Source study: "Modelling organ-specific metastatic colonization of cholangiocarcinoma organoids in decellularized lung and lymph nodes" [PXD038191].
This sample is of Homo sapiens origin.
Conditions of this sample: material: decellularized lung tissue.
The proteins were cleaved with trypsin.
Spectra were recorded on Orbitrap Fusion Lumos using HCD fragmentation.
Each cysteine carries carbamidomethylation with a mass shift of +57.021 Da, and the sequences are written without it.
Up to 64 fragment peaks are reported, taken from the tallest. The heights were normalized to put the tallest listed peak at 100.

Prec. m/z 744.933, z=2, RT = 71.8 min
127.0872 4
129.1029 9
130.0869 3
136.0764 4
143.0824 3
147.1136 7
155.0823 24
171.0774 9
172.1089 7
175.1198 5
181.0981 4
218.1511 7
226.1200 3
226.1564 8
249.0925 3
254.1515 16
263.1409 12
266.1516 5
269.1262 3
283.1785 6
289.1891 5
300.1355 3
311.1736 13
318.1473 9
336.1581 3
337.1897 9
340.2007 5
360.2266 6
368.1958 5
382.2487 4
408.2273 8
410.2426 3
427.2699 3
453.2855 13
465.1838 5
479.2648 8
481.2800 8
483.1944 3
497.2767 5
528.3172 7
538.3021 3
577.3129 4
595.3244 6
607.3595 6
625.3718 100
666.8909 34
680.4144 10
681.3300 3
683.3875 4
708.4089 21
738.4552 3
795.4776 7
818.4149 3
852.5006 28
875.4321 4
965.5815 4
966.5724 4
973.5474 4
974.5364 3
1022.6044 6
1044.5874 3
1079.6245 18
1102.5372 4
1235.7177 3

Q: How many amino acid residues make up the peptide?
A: Length: 18 residues.

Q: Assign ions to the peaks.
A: y7 at 625.3718, y16^2+ at 666.8909, y10 at 852.5006, internal-PG at 155.0823, y13 at 1079.6245, b3 at 254.1515, b4 at 311.1736, a2 at 129.1029, internal-PPAA at 337.1897, a3 at 226.1564, internal-PPAAA at 408.2273, internal-PPAAAA at 479.2648, internal-PGVGGL at 481.2800, y6 at 528.3172, y1 at 147.1136, y9 at 795.4776, y2 at 218.1511, y12 at 1022.6044, a4 at 283.1785, y4 at 360.2266, y3 at 289.1891, internal-PPA at 266.1516, internal-PGVGG at 368.1958, internal-PG-CO at 127.0872, y11 at 965.5815, a5 at 382.2487, b5 at 410.2426, internal-AA at 143.0824, y1-NH3 at 130.0869, y8 at 738.4552, y15 at 1235.7177

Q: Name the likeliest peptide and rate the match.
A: GVPGVGGLGGIPPAAAAK
P(correct): 99%

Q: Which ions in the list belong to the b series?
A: b3, b4 and b5.